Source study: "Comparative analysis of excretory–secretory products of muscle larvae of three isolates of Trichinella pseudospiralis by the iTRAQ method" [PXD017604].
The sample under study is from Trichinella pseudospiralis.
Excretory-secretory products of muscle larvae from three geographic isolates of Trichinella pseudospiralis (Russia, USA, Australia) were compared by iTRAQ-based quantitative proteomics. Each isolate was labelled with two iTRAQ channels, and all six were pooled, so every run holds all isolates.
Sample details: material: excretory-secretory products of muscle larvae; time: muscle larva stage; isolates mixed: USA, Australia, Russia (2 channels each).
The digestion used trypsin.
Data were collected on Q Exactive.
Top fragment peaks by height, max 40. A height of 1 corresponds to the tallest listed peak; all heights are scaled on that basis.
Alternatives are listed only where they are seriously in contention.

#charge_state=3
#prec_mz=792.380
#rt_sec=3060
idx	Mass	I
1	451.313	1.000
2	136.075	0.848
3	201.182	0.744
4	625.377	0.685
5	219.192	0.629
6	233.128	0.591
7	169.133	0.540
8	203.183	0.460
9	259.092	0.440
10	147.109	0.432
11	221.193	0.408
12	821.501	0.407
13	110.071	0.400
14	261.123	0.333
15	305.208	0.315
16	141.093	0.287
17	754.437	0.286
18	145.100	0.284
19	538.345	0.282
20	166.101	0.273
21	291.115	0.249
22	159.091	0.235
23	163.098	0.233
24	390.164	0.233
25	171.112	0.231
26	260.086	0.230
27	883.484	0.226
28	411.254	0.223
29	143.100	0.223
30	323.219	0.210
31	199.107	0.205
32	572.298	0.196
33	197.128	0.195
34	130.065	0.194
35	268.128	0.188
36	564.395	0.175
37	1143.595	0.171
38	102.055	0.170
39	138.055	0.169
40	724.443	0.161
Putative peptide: SDGLSMAMDVLPTSC(mmts)PVSSK(itraq8)
Probability: 0.90
Other possibilities: n/a
Formula: C91[13C]7H167N24[15N]O34S4
Theoretical neutral mass: 2374.1195 Da
Explained intensity: 24%
Cleavages seen: 6 of 19
Order not shown by the fragments: S1-G3, L4-C15
Annotated peaks: 451.31 y1 | 538.35 y2 | 625.38 y3 | 724.44 y4 | 821.50 y5 | 411.25 y5^2 | 260.09 b3 | 305.21 whole tag